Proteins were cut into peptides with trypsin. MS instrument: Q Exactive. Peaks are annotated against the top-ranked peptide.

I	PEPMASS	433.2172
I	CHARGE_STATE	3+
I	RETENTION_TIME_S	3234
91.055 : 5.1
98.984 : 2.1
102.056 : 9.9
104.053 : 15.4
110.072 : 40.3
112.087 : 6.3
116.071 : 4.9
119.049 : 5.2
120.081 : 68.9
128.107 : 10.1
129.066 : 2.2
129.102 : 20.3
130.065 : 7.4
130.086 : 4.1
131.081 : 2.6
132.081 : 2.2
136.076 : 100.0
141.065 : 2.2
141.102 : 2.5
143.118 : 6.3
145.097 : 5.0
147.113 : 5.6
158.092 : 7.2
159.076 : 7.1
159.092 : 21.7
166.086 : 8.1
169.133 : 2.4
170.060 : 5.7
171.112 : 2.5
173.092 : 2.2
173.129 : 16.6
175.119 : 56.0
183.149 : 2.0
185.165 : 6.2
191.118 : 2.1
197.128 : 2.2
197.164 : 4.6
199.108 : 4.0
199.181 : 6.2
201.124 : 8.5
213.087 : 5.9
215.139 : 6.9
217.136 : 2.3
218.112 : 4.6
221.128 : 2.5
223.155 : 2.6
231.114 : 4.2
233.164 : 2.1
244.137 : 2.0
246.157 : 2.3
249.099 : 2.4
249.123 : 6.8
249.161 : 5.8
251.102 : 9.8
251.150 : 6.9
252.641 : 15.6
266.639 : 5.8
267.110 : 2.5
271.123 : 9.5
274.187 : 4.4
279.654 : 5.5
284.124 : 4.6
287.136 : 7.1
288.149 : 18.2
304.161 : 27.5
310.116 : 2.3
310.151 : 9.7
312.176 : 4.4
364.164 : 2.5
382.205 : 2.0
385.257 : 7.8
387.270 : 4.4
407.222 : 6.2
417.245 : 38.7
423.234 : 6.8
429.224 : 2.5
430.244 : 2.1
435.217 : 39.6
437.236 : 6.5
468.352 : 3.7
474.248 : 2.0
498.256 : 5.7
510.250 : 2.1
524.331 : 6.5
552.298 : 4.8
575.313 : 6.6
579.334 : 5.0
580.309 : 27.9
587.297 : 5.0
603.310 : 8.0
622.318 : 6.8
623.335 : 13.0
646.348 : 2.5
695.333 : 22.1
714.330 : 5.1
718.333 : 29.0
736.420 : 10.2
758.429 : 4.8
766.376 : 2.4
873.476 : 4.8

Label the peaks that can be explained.
y1 = 175.119; y2 = 304.161; y3 = 417.245; y4 = 580.309; y5 = 695.333; y6 = 766.376; b2 = 288.149; b3 = 435.217; b3^2 = 218.112; b4^2 = 266.639; b5 = 603.310; b6 = 718.333; y1-NH3 = 158.092; y2-NH3 = 287.136; b2-NH3 = 271.123; a3 = 407.222; a5 = 575.313; int PAD = 284.124; imm(E) = 102.056; imm(M) = 104.053; imm(R-NH3) = 112.087; imm(F) = 120.081; imm(Y) = 136.076

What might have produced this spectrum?
MRFPADYLER
Chance of being right: 0.99
Another precursor seems to contribute: VTPEHLAFMVR (3+), giving b2 = 201.124; y2 = 274.187; y4 = 552.298; y5 = 623.335; y6 = 736.420; y7 = 873.476